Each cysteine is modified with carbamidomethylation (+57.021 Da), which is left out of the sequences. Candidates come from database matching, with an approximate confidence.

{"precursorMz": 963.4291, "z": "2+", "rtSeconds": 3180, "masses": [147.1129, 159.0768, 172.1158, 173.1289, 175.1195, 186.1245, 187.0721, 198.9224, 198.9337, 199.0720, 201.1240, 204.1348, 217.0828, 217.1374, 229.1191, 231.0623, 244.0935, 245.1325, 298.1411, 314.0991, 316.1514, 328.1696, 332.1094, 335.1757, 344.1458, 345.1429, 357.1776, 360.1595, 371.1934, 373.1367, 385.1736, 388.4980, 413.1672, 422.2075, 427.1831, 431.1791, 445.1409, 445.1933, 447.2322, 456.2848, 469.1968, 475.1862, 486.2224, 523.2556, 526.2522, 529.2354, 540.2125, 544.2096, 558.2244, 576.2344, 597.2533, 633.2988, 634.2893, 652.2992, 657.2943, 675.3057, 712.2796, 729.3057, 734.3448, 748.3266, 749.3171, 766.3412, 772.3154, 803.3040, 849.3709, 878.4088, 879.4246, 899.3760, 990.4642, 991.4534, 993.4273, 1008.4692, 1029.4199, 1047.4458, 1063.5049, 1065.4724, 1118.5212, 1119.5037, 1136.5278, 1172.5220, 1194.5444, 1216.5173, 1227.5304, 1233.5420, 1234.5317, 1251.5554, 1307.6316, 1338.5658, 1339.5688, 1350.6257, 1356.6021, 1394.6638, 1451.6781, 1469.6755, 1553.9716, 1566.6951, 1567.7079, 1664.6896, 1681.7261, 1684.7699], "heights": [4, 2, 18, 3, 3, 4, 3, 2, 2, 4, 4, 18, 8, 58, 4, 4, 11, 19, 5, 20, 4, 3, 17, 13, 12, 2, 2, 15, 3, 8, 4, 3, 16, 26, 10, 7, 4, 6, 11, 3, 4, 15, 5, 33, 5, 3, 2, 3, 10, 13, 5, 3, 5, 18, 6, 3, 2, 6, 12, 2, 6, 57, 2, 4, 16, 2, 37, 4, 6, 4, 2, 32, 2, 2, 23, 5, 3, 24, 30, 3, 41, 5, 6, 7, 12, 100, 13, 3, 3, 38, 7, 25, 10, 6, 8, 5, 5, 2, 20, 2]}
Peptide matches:
1) MLDDTVDQEINETSMGK [firm]
Modifications: none; Formula: C77H128N20O33S2; Precursor mass error: +2.2 ppm; Intensity explained: 72%; Cleavages seen: 15 of 16; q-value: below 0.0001; Residues the ladder does not order: M1-L2
What each peak is: 147.1129 is y1, 204.1348 is y2, 335.1757 is y3, 422.2075 is y4, 523.2556 is y5, 652.2992 is y6, 766.3412 is y7, 879.4246 is y8, 1008.4692 is y9, 1136.5278 is y10, 1251.5554 is y11, 1350.6257 is y12, 1451.6781 is y13, 1566.6951 is y14, 1681.7261 is y15, 245.1325 is b2, 360.1595 is b3, 475.1862 is b4, 576.2344 is b5, 675.3057 is b6, 186.1245 is y2-H2O, 634.2893 is y6-H2O, 748.3266 is y7-H2O, 749.3171 is y7-NH3, 990.4642 is y9-H2O, 1118.5212 is y10-H2O, 1119.5037 is y10-NH3, 1233.5420 is y11-H2O, 1234.5317 is y11-NH3, 1664.6896 is y15-NH3, 558.2244 is b5-H2O, 657.2943 is b6-H2O, 772.3154 is b7-H2O, 1029.4199 is b9-H2O, 217.1374 is a2, 173.1289 is internal TV-CO, 199.0720 is internal DT-H2O, 201.1240 is internal TV, 217.0828 is internal DT, 229.1191 is internal LD, 231.0623 is internal DD, 244.0935 is internal DQ, 298.1411 is internal DTV-H2O, 314.0991 is internal DDT-H2O, 316.1514 is internal DTV, 332.1094 is internal DDT, 344.1458 is internal LDD, 345.1429 is internal NET, 357.1776 is internal EIN, 371.1934 is internal QEI, 373.1367 is internal DQE, 431.1791 is internal DDTV, 445.1933 is internal LDDT, 486.2224 is internal DQEI, 1567.7079 is y14 isotope

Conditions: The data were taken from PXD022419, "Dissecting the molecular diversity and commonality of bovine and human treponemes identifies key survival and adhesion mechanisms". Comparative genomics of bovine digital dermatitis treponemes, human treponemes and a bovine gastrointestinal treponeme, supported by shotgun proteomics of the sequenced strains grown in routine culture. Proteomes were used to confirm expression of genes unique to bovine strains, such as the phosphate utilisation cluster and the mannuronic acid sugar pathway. The sample: organism: Treponema phagedenis; material: cell pellet. Digestion protease: trypsin. Measurements were performed with Q Exactive as the instrument.